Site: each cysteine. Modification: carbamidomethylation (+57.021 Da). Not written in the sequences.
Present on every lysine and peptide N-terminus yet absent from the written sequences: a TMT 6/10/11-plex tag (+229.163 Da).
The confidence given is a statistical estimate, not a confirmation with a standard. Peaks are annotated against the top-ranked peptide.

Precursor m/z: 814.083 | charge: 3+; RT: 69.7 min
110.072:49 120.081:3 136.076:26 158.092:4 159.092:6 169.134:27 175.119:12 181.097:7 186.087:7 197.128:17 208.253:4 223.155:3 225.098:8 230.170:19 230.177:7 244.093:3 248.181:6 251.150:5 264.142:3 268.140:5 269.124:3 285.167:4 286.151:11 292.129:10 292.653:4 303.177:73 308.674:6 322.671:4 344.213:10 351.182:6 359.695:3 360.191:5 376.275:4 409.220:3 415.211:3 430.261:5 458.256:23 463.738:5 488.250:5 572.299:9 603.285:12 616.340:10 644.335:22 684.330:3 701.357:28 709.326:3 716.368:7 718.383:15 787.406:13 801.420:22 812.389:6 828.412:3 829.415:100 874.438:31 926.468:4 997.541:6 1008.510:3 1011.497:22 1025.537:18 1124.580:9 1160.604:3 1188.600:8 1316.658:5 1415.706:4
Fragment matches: Imm-H (110.072), Imm-Y (136.076), y1-NH3+ (158.092), Imm-W (159.092), internal PV-CO (169.134), y1+ (175.119), internal GQ (186.087), internal PV (197.128), internal LH-CO (223.155), internal HS (225.098), whole tag (230.170), internal QD (244.093), internal LH (251.150), y2-H2O+ (285.167), y2-NH3+ (286.151), internal YQ (292.129), y2+ (303.177), b1+ (344.213), internal PVY (360.191), internal LHSA (409.220), a2+ (430.261), b2+ (458.256), internal QPVY (488.250), y5+ (603.285), a3+ (616.340), b3+ (644.335), b4-NH3+ (684.330), b4+ (701.357), y6+ (716.368), y7+ (787.406), a5+ (801.420), b5-NH3+ (812.389), b5+ (829.415), y8+ (874.438), b6+ (926.468), a7+ (997.541), b7-NH3+ (1008.510), y9+ (1011.497), b7+ (1025.537), y10+ (1124.580), a8+ (1160.604), b8+ (1188.600), b9+ (1316.658), y12+ (1415.706)
Peptide: NNWGQPVYQLHSAIGQDQR [99%]
Modifications: only the fixed ones
Formula: C104[13C]4H163N32[15N]O32
Explained intensity: 87%
Cleavages seen: 16 of 18
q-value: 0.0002
Protein: APOBEC1 complementation factor (A1CF, Q9NQ94)
Species: Homo sapiens

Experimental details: The sample material stems from Homo sapiens. The peptides come from proteins digested with trypsin. Spectra were acquired by HCD fragmentation; the instrument was Q Exactive HF.